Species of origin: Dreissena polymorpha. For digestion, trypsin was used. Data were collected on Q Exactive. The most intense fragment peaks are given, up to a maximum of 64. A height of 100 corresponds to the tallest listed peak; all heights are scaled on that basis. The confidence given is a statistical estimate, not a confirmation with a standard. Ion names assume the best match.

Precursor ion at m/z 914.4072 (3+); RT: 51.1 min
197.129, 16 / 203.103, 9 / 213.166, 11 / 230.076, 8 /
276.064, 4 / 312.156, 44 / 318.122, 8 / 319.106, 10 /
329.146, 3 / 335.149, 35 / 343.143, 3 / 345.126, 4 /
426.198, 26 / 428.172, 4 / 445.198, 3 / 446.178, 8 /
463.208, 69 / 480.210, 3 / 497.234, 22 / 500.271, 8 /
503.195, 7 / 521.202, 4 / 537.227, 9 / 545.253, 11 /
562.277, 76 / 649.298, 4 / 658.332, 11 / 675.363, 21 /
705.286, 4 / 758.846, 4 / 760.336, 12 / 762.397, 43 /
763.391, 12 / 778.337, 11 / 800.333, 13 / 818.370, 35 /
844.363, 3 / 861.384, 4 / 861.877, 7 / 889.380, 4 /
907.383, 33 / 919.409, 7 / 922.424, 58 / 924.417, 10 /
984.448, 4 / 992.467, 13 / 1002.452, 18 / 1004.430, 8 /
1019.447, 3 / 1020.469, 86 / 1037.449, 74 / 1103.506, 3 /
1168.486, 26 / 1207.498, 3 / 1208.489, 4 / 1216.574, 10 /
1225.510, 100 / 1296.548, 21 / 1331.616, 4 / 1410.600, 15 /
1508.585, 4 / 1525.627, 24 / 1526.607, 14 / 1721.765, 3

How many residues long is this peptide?
It has 24 residues.

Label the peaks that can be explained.
335.149 -> y2; 463.208 -> y3; 562.277 -> y4; 675.363 -> y5; 762.397 -> y6; 922.424 -> y7; 1037.449 -> y8; 1168.486 -> y9; 1225.510 -> y10; 1296.548 -> y11; 1410.600 -> y12; 1525.627 -> y13; 861.384 -> y15(2+); 203.103 -> b2; 521.202 -> b5; 649.298 -> b6; 778.337 -> b7; 907.383 -> b8; 1020.469 -> b9; 1216.574 -> b11; 1331.616 -> b12; 758.846 -> b14(2+); 318.122 -> y2-NH3; 445.198 -> y3-H2O; 446.178 -> y3-NH3; 545.253 -> y4-NH3; 658.332 -> y5-NH3; 1019.447 -> y8-H2O; 1207.498 -> y10-H2O; 1208.489 -> y10-NH3; 1508.585 -> y13-NH3; 345.126 -> b3-H2O; 503.195 -> b5-H2O; 760.336 -> b7-H2O; 889.380 -> b8-H2O; 1002.452 -> b9-H2O; 844.363 -> b16-NH3(2+); 992.467 -> a9; 197.129 -> internal PV; 230.076 -> internal DN; 276.064 -> internal DC[Carbamidomethyl]; 312.156 -> internal PVD; 319.106 -> internal TC[Carbamidomethyl]G; 329.146 -> internal VDN; 426.198 -> internal PVDN; 497.234 -> internal PVDNA; 500.271 -> internal KEEI

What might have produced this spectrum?
#1 TTC[Carbamidomethyl]GTKEEIPVDNAGMDC[Carbamidomethyl]SIVQC[Carbamidomethyl]R [very high]

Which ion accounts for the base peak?
You are looking at y10 at m/z 1225.510, which corresponds to the last 10 residues (GMDCSIVQCR), charge 1+.

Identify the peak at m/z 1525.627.
m/z 1525.627 is assigned as y13, that is, the last 13 residues (DNAGMDCSIVQCR), charge 1+.

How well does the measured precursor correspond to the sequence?
By calculation the m/z is 914.4048, which means an error of +2.7 ppm.